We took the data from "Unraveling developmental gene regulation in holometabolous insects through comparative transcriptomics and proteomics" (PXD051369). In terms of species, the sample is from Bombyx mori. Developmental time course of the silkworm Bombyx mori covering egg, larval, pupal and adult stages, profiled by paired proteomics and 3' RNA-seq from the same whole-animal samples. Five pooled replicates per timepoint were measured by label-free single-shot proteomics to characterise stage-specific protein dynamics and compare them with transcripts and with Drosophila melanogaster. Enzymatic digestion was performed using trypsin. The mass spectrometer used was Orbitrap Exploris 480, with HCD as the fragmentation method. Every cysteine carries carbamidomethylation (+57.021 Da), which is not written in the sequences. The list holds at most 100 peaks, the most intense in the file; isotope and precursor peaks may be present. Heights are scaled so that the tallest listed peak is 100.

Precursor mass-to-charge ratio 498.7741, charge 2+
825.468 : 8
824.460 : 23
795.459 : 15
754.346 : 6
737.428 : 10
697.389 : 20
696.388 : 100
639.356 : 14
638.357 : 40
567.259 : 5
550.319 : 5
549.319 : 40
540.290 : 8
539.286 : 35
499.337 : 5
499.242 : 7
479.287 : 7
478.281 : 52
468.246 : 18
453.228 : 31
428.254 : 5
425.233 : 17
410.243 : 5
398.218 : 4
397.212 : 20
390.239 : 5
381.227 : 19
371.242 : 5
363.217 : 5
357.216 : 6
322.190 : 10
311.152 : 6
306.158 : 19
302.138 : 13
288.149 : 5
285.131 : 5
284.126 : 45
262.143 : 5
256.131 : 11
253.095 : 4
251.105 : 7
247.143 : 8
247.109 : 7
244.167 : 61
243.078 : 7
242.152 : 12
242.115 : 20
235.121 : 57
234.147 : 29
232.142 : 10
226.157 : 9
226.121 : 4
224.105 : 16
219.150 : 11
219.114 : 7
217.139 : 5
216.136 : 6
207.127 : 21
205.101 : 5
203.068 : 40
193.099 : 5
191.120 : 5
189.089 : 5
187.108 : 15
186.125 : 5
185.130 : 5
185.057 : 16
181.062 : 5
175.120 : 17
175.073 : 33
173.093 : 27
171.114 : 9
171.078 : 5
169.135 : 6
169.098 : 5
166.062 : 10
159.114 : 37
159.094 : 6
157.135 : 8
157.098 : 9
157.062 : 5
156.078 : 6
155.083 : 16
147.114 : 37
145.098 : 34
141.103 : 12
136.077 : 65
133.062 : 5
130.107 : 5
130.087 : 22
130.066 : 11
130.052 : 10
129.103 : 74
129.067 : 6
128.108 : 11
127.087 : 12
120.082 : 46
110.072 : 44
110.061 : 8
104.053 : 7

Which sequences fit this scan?
ATSVVAAYSK
Reliability: confident, 99%

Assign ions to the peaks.
129.10 = y1-H2O, 130.09 = y1-NH3, 136.08 = Y immonium, 145.10 = a2, 147.11 = y1, 155.08 = b2-H2O, 173.09 = b2, 216.14 = y2-H2O, 234.15 = y2, 242.12 = b3-H2O, 242.15 = VAA internal, 357.22 = SVVA internal, 397.21 = y3, 398.22 = y3 iso1, 468.25 = y4, 539.29 = y5, 540.29 = y5 iso1, 638.36 = y6, 639.36 = y6 iso1, 737.43 = y7, 824.46 = y8, 825.47 = y8 iso1
Looks chimeric with: DSVFAPHPK (2+), giving 203.07 = b2, 244.17 = y2, 302.14 = b3, 381.23 = y3, 478.28 = y4, 549.32 = y5, 696.39 = y6, 795.46 = y7